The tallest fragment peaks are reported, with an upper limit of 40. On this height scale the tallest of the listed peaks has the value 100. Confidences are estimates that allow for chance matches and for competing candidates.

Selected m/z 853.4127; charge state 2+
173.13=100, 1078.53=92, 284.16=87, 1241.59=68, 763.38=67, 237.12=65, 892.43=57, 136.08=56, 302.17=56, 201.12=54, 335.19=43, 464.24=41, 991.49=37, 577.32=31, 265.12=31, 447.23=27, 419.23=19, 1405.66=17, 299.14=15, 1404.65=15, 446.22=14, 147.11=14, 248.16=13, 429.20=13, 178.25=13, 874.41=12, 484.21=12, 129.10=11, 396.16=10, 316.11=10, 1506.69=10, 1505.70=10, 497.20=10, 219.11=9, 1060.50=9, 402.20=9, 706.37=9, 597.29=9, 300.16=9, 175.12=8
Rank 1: SLTYYSVEGEIESTK (prob. 0.99)
Calculated mass: 1704.8094 Da; Mass error: +0.8 ppm; Bonds covered: 13 of 14; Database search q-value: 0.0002; Termini: one end was not made by the enzyme
Fragment assignments: 129.10 = y1-H2O | 136.08 = imm(Y) | 147.11 = y1 | 173.13 = a2 | 201.12 = b2 | 237.12 = int TY-CO | 248.16 = y2 | 265.12 = int TY | 284.16 = b3-H2O | 300.16 = int GEI | 302.17 = b3 | 316.11 = int EGE | 335.19 = y3 | 429.20 = int EGEI | 446.22 = y4-H2O | 447.23 = b4-H2O | 464.24 = y4 | 577.32 = y5 | 706.37 = y6 | 763.38 = y7 | 874.41 = y8-H2O | 892.43 = y8 | 991.49 = y9 | 1078.53 = y10 | 1241.59 = y11 | 1404.65 = y12 | 1405.66 = y12 iso1 | 1505.70 = y13

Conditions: The sample comes from Moorella thermoacetica ATCC 39073. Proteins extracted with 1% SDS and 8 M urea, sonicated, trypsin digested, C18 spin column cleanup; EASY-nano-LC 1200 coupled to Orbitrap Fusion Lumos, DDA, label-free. Peptides were generated by digestion with trypsin. Fragmentation by HCD; spectra measured on Orbitrap Fusion Lumos.